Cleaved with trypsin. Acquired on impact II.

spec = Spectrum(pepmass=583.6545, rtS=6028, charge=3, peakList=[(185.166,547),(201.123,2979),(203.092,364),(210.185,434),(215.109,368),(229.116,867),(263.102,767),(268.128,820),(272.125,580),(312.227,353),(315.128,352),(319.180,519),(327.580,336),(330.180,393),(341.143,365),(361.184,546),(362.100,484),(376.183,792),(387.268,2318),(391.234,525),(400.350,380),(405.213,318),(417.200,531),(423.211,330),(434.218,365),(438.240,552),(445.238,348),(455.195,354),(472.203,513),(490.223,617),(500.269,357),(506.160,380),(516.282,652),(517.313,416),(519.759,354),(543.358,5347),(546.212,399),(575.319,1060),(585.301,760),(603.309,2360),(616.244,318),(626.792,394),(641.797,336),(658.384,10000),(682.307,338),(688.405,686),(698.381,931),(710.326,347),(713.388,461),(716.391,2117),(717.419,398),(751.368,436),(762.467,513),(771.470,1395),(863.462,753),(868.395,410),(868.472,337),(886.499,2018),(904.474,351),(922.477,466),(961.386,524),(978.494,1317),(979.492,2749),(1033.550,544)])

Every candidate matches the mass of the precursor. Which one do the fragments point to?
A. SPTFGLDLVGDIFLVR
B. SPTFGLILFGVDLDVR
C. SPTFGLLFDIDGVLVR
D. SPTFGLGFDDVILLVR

The peptide is SPTFGLLFDIDGVLVR (C).

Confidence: near certain
Peak assignments: 387.27 [y3] | 543.36 [y5] | 658.38 [y6] | 771.47 [y7] | 886.50 [y8] | 1033.55 [y9] | 490.22 [b5] | 603.31 [b6] | 716.39 [b7] | 863.46 [b8] | 978.49 [b9] | 868.47 [y8-H2O] | 268.13 [b3-H2O] | 585.30 [b6-H2O] | 698.38 [b7-H2O] | 575.32 [a6] | 201.12 [internal-DI-CO] | 229.12 [internal-DI] | 263.10 [internal-FD] | 312.23 [internal-VLV] | 376.18 [internal-LFD] | 516.28 [internal-PTFGL]